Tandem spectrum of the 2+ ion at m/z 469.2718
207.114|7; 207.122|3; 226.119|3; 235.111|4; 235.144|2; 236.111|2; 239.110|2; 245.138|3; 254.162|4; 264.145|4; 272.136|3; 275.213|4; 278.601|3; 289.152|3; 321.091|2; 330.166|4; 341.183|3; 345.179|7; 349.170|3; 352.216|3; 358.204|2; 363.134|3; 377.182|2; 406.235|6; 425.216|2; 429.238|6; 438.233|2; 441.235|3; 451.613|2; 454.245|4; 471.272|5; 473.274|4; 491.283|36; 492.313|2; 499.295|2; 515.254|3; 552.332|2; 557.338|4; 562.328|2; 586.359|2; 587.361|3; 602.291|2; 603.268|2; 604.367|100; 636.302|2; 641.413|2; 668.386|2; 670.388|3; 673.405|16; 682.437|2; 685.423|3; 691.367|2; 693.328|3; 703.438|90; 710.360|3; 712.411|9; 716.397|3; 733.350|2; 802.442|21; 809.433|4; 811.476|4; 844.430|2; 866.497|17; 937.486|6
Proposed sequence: AYVLTDKK
Confidence: 99%
Also possible: none found
Modifications: none; Theoretical neutral mass: 936.5280 Da; Share of listed intensity explained: 62%; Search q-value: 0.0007; Precursor neutral mass: 936.529 Da; Residues whose order the peaks leave open: T5-D6
Interpreted peaks:
207.114|7 "a2"; 207.122|3 "?"; 226.119|3 "?"; 235.111|4 "b2"; 235.144|2 "?"; 236.111|2 "?"; 239.110|2 "?"; 245.138|3 "?"; 254.162|4 "?"; 264.145|4 "?"; 272.136|3 "?"; 275.213|4 "y2"; 278.601|3 "?"; 289.152|3 "?"; 321.091|2 "?"; 330.166|4 "int. LTD"; 341.183|3 "?"; 345.179|7 "int. TDK"; 349.170|3 "?"; 352.216|3 "y6++"; 358.204|2 "?"; 363.134|3 "?"; 377.182|2 "?"; 406.235|6 "?"; 425.216|2 "?"; 429.238|6 "int. VLTD"; 438.233|2 "?"; 441.235|3 "?"; 451.613|2 "?"; 454.245|4 "?"; 471.272|5 "?"; 473.274|4 "y4-H2O"; 491.283|36 "y4"; 492.313|2 "?"; 499.295|2 "?"; 515.254|3 "?"; 552.332|2 "?"; 557.338|4 "?"; 562.328|2 "?"; 586.359|2 "y5-H2O"; 587.361|3 "?"; 602.291|2 "?"; 603.268|2 "?"; 604.367|100 "y5"; 636.302|2 "?"; 641.413|2 "?"; 668.386|2 "?"; 670.388|3 "?"; 673.405|16 "?"; 682.437|2 "?"; 685.423|3 "y6-H2O"; 691.367|2 "?"; 693.328|3 "?"; 703.438|90 "y6"; 710.360|3 "?"; 712.411|9 "?"; 716.397|3 "?"; 733.350|2 "?"; 802.442|21 "?"; 809.433|4 "?"; 811.476|4 "?"; 844.430|2 "?"; 866.497|17 "y7"; 937.486|6 "?"

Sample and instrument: Sample organism: Adineta vaga. The sample: material: whole animal soluble protein extract. enzyme=trypsin. Note that the instrument was timsTOF Pro.